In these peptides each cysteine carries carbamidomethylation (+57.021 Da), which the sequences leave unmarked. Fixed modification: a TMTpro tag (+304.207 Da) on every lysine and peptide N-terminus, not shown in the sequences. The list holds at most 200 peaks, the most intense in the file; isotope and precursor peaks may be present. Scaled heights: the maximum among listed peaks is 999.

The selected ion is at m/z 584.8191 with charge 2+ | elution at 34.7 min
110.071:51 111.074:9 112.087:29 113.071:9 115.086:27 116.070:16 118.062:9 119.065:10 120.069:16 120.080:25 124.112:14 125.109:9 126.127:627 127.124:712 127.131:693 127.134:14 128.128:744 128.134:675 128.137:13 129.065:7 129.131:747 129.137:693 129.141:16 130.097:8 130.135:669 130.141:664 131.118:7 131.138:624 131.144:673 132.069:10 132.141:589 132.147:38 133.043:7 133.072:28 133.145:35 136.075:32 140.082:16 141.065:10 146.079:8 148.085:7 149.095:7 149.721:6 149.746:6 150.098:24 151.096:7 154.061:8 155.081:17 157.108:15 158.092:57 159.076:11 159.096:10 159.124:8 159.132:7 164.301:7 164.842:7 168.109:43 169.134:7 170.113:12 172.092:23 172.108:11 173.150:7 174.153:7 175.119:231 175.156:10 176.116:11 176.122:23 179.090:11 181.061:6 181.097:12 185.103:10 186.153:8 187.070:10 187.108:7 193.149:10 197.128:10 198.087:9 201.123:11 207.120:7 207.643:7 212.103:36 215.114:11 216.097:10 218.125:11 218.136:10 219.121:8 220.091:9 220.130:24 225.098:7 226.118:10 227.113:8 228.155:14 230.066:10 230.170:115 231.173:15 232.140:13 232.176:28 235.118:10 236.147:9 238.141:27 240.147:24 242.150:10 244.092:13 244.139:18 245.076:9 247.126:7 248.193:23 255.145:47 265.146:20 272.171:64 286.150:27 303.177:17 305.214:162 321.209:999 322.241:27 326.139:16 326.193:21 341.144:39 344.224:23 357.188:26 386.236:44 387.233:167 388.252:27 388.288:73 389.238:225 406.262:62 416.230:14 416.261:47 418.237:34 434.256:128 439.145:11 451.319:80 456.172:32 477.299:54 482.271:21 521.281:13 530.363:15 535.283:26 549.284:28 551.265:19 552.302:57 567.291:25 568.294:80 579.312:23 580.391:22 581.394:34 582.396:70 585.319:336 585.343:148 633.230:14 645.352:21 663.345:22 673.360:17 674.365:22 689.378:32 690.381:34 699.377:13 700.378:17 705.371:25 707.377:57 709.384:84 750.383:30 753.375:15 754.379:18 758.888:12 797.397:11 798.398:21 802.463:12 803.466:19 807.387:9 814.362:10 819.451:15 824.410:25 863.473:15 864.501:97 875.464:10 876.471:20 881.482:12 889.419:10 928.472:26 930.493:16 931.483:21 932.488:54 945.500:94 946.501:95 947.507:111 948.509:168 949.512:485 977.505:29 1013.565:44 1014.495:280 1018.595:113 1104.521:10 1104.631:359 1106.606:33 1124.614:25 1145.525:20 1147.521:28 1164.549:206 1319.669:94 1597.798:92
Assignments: [(112.087, "imm(R-NH3)"), (126.127, "tag reporter"), (127.124, "tag reporter"), (127.131, "tag reporter"), (127.134, "tag reporter"), (128.128, "tag reporter"), (128.134, "tag reporter"), (128.137, "tag reporter"), (129.131, "tag reporter"), (129.137, "tag reporter"), (129.141, "tag reporter"), (130.135, "tag reporter"), (130.141, "tag reporter"), (131.138, "tag reporter"), (131.144, "tag reporter"), (132.141, "tag reporter"), (132.147, "tag reporter"), (133.145, "tag reporter"), (157.108, "y1-H2O+"), (158.092, "y1-NH3+"), (159.096, "y1-NH3+ isotope"), (175.119, "y1+"), (176.122, "y1+ isotope"), (286.150, "y2-NH3+"), (303.177, "y2+"), (305.214, "whole tag"), (406.262, "b1+"), (416.261, "y3+"), (477.299, "b2+"), (689.378, "b4-CH4SO+"), (699.377, "y6-CH4SO+"), (753.375, "b4+"), (802.463, "b5-CH4SO+")]
Proposed sequence: TAM[Oxidation]ELQR (prob. 0.90)
Chemical formula: C42[13C]7H86N12[15N]2O16S | Calculated mass: 1167.6242 Da | Error: -0.5 ppm | Explained intensity: 55% | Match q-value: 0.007 | Source protein: SWI/SNF-related matrix-associated actin-dependent regulator of chromatin subfamily A member 5 (Smarca5, Q91ZW3) | Residues: 992-998 | Species: Mus musculus | Observed mass: 1167.624 Da | Stretches of unproven order: M3-E4
Another precursor seems to contribute: EPNEDCKPR [z=3] - y2+ 272.171, b3+ 645.352, y4+ 864.501, b5+ 889.419, y8+ 1319.669

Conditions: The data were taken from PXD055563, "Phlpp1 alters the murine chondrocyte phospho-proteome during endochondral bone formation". The biological material was derived from Mus musculus. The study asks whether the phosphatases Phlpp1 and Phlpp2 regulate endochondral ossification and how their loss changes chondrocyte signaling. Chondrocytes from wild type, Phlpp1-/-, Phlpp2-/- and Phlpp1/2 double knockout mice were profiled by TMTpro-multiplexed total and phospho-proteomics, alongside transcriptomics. The sample: material: chondrocytes; extract: total protein (unenriched); fraction: 05. Digestion: trypsin. Mass spectrometer: Orbitrap Fusion Lumos.